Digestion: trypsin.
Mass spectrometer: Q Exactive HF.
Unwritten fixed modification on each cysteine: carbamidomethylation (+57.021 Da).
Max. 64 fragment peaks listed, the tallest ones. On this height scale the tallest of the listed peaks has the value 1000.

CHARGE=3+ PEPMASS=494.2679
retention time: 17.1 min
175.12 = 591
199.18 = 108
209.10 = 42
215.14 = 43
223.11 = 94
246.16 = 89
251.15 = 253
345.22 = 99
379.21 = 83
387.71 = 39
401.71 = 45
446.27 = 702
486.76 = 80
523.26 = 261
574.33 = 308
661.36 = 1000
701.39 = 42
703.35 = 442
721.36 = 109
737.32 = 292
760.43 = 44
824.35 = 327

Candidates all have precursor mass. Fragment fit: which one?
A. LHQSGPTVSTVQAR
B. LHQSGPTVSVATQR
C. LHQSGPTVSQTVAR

Answer: C
Ion types: b and y; matched: 9 for A, 8 for B and 11 for C.

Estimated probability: 99%
Fragment annotation: 175.12 = y1+; 246.16 = y2+; 345.22 = y3+; 446.27 = y4+; 574.33 = y5+; 661.36 = y6+; 760.43 = y7+; 251.15 = b2+; 379.21 = b3+; 523.26 = b5+; 721.36 = b7+; 703.35 = b7-H2O+; 401.71 = b8-H2O++